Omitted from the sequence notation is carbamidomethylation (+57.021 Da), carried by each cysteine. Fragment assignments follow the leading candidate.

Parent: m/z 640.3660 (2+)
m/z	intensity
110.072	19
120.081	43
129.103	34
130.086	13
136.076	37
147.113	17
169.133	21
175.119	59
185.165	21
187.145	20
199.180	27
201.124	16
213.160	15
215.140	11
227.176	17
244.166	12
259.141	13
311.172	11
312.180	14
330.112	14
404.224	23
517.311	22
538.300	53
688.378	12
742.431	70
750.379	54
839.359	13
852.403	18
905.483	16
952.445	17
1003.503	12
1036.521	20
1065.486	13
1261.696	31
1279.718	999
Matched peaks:
| m/z | ion |
|---|---|
| 175.119 | y1 +R |
| 538.300 | y4 +YVT |
| 750.379 | y6 +PD |
| 227.176 | b2 +LL |
| 742.431 | b6 |
| 905.483 | b7 +Y |
| 259.141 | y2-NH3 |
| 1036.521 | y8-NH3 |
| 199.180 | a2 |
| 1279.718 | precursor |
| 120.081 | imm. F |
| 136.076 | imm. Y |
Leading candidate: LLFRPDYVTR (good)
Mods: none; Precursor error: +7.0 ppm; Explained intensity: 78%; Bond coverage: 5 of 9; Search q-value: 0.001

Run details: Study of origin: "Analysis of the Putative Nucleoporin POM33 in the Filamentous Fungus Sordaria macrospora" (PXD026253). The sample was obtained from Sordaria macrospora. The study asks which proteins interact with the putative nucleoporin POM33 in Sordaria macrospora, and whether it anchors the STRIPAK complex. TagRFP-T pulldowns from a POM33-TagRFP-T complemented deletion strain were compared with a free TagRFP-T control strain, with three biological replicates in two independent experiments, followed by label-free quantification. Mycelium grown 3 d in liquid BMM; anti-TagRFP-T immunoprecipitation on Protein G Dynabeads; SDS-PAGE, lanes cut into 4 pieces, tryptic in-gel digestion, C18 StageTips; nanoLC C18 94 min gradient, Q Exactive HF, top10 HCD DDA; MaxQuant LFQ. Sample conditions: material: mycelium; medium: biomalt maize medium (BMM), liquid; time: 3 days growth; extract: anti-TagRFP-T pulldown, in-gel tryptic digest. The sample was digested using trypsin. The measurements were made on Q Exactive HF. Fragments with a clear isotope pattern were recalculated as singly charged ions.